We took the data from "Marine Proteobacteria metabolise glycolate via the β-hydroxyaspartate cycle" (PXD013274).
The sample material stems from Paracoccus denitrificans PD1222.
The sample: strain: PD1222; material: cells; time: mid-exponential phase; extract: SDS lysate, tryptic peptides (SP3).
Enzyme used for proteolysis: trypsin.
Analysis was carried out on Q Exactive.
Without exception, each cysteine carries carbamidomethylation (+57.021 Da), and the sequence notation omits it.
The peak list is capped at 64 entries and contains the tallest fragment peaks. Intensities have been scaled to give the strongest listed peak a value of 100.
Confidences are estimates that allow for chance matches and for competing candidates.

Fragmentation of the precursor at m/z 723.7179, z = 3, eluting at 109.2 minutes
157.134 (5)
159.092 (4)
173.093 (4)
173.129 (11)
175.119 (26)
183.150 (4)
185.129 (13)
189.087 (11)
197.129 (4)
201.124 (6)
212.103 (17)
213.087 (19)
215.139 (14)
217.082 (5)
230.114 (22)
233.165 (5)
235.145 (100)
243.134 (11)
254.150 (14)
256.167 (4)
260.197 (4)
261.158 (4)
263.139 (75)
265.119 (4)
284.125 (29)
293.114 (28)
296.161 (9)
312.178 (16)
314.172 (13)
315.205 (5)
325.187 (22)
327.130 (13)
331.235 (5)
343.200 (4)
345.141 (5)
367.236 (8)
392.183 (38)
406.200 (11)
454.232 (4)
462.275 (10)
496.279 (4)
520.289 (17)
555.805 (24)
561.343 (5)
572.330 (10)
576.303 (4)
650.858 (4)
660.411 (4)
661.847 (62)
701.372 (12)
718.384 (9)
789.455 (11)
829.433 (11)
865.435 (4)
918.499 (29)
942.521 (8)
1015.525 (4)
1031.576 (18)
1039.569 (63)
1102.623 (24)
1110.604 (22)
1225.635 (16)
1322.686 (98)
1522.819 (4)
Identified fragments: 235.145 = a2 | 1322.686 = y11 | 263.139 = b2 | 1039.569 = y8 | 661.847 = y11++ | 392.183 = b3 | 284.125 = int. PDA | 293.114 = int. YE | 175.119 = y1 | 555.805 = y9++ | 1110.604 = y9 | 230.114 = int. AAS | 213.087 = int. PD | 520.289 = y8++ | 212.103 = int. AAS-H2O | 1225.635 = y10 | 312.178 = y2 | 215.139 = int. EL-CO | 314.172 = int. ELA | 185.129 = int. LA | 701.372 = y5 | 173.129 = int. SL-CO | 406.200 = int. YEL | 829.433 = y6 | 243.134 = int. EL | 572.330 = y4 | 718.384 = y12++ | 296.161 = int. ELA-H2O | 942.521 = y7 | 201.124 = int. SL | 157.134 = int. LA-CO | 233.165 = int. FI-CO | 256.167 = int. LAA | 576.303 = b5 | 343.200 = int. LAAS | 261.158 = int. FI | 265.119 = int. YE-CO
Peptide candidates:
#1 VYELAASLPDAPLQEFIHR, probability 0.99
Mods: none; Theoretical neutral mass: 2168.1266 Da; Precursor mass error: +2.4 ppm; Explained intensity: 78%; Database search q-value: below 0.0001; Protein: Putative restriction endonuclease (Pden_1523, A1B279); Position in protein: 98-116; Protein's organism: Paracoccus denitrificans